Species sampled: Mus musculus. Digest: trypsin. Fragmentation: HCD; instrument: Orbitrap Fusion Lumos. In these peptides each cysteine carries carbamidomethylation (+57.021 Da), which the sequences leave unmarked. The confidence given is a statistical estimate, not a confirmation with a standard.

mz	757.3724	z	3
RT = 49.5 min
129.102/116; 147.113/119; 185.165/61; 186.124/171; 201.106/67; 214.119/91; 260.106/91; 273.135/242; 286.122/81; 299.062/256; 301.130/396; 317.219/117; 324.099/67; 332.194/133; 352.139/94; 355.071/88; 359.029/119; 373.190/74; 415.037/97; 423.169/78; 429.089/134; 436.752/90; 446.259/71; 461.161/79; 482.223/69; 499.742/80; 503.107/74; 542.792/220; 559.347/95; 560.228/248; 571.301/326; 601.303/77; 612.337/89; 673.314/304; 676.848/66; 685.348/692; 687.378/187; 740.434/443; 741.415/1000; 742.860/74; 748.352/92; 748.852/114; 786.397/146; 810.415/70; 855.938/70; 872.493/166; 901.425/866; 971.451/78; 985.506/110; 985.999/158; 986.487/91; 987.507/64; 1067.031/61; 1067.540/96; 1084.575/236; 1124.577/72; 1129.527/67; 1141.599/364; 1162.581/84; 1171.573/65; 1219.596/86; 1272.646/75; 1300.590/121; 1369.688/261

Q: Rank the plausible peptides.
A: HYCVILDPMGPDGKNQLGQK
Match confidence: 99%

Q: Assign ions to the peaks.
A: [(129.102, "y1-H2O"), (147.113, "y1"), (186.124, "int(GK)"), (260.106, "int(CV)"), (273.135, "a2"), (286.122, "int(PMG)"), (301.130, "b2"), (324.099, "int(YC)"), (332.194, "y3"), (373.190, "int(CVI)"), (423.169, "int(YCV)"), (436.752, "y8++"), (461.161, "b3"), (499.742, "b8++"), (542.792, "y10++"), (560.228, "b4"), (571.301, "y11++"), (673.314, "b5"), (685.348, "y13++"), (687.378, "y6"), (742.860, "y14++"), (786.397, "b6"), (872.493, "y8"), (901.425, "b7"), (1067.031, "y19++"), (1067.540, "y10-NH3"), (1084.575, "y10"), (1124.577, "y11-NH3"), (1129.527, "b9"), (1141.599, "y11"), (1272.646, "y12"), (1369.688, "y13")]

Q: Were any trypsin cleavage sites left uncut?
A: It contains 1, located after K14.

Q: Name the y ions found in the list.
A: y1, y3, y6, y8, y10, y11, y12, y13, y14 and y19.

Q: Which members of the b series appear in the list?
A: b2, b3, b4, b5, b6, b7, b8 and b9.